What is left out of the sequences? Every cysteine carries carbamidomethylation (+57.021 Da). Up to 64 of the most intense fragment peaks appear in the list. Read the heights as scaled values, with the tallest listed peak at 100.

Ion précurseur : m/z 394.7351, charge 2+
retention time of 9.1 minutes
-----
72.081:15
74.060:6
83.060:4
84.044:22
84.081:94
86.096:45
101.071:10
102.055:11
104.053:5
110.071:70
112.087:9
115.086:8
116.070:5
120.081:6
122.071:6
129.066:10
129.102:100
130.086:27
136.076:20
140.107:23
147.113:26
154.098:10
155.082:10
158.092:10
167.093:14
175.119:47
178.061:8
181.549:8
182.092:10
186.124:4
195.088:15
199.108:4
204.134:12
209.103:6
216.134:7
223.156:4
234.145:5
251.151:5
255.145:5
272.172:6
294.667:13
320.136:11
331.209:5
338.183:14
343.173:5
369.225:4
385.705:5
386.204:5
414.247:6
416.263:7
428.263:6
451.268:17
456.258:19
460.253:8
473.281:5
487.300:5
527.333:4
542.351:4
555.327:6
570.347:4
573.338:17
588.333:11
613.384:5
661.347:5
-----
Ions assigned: 147.113 is y1 | 234.145 is y2 | 456.258 is b4 | 555.327 is b5 | 129.102 is y1-H2O | 130.086 is y1-NH3 | 216.134 is y2-H2O | 428.263 is a4 | 527.333 is a5 | 72.081 is immonium V | 84.044 is immonium E-H2O | 84.081 is immonium K-NH3 | 86.096 is immonium L/I | 102.055 is immonium E | 112.087 is immonium R-NH3
Best hit: RGLEVSK
Reliability: doubtful
Competing matches: KSGK[+56.0262]NAK - doubtful
Measured neutral mass: 787.456 Da

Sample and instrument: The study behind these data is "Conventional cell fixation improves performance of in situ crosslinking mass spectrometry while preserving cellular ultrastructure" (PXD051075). Species in the dataset: Escherichia coli and Homo sapiens. Recorded for this sample: strain: A549; material: cells; treatment: 4% formaldehyde fixation; dose: 1 mM labeling reagent; time: 30 min labeling; medium: Ham's F-12K with 10% FBS. Peptides were produced with trypsin as the protease. Setup: Orbitrap Eclipse, HCD.